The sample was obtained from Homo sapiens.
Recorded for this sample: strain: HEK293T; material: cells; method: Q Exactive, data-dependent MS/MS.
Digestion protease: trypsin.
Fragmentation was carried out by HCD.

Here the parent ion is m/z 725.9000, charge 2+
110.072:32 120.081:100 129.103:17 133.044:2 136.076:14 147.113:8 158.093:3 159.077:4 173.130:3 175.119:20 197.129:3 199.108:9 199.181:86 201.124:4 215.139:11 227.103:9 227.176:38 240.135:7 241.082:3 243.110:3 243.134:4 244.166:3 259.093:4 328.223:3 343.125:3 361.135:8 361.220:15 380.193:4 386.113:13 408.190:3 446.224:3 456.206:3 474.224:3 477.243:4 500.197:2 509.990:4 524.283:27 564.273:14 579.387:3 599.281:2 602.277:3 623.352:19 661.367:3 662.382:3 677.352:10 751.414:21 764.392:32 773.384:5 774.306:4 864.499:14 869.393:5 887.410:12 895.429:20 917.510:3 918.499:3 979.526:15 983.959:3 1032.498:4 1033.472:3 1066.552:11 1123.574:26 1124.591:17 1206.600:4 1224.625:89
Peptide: IITGSDLQVYSVR
Confidence in the match: 99%
Lower-ranked matches: none in contention
Modifications: none
Chemical formula: C64H107N17O21
Calculated mass: 1449.7827 Da
Intensity explained: 51%
Backbone bonds with an ion: 10 of 12
Explained peaks:
110.072 32 unassigned
120.081 100 unassigned
129.103 17 unassigned
133.044 2 unassigned
136.076 14 Imm-Y
147.113 8 unassigned
158.093 3 y1-NH3
159.077 4 internal TG
173.130 3 unassigned
175.119 20 y1
197.129 3 internal IT-H2O
199.108 9 unassigned
199.181 86 a2
201.124 4 unassigned
215.139 11 internal IT
227.103 9 unassigned
227.176 38 b2
240.135 7 unassigned
241.082 3 unassigned
243.110 3 unassigned
243.134 4 unassigned
244.166 3 unassigned
259.093 4 unassigned
328.223 3 b3
343.125 3 unassigned
361.135 8 internal TGSD
361.220 15 y3
380.193 4 unassigned
386.113 13 unassigned
408.190 3 unassigned
446.224 3 unassigned
456.206 3 unassigned
474.224 3 unassigned
477.243 4 unassigned
500.197 2 unassigned
509.990 4 unassigned
524.283 27 y4
564.273 14 unassigned
579.387 3 unassigned
599.281 2 unassigned
602.277 3 unassigned
623.352 19 y5
661.367 3 unassigned
662.382 3 unassigned
677.352 10 unassigned
751.414 21 y6
764.392 32 unassigned
773.384 5 unassigned
774.306 4 unassigned
864.499 14 y7
869.393 5 unassigned
887.410 12 unassigned
895.429 20 unassigned
917.510 3 unassigned
918.499 3 unassigned
979.526 15 y8
983.959 3 unassigned
1032.498 4 unassigned
1033.472 3 unassigned
1066.552 11 y9
1123.574 26 y10
1124.591 17 unassigned
1206.600 4 unassigned
1224.625 89 y11